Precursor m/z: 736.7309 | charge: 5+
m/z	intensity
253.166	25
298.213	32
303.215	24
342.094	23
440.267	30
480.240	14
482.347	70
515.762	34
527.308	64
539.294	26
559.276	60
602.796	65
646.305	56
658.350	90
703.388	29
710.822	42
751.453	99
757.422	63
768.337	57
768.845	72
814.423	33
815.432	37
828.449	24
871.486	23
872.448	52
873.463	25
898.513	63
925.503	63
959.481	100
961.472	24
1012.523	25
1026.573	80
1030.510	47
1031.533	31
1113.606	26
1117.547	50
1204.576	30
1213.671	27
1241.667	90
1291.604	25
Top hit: VLLRPGDFQSQWDEDDNEDESSSASDVMSHKR (prob. 99%)
Elemental formula: C152H231N45O60S; Calculated monoisotopic mass: 3678.6129 Da; Error: +1.4 ppm; Share of listed intensity explained: 77%; Protein: Rab11 family-interacting protein 1 (RAB11FIP1, Q6WKZ4); Location: 246-277; Precursor neutral mass: 3678.618 Da; Order not fixed by the main ion series: V1-R4, P5-D7, W12-E18, K31-R32
Fragment matches:
y2 303.215
y3 440.267
y8++ 480.240
b4 482.347
y9++ 515.762
y4 527.308
y10++ 559.276
y11++ 602.796
y12++ 646.305
y5 658.350
y13++ 710.822
b7 751.453
y6 757.422
y14++ 768.337
y14++ 13C 768.845
y7 872.448
b8 898.513
y8 959.481
b9 1026.573
y9 1030.510
b10 1113.606
y10 1117.547
y11 1204.576
a11 1213.671
b11 1241.667
y12 1291.604

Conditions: The sample analysed here came from Homo sapiens. Sample conditions: material: cultured colon cancer cells; method: Q Exactive LC-MS/MS. Digestion protease: trypsin. Which fragmentation method? HCD.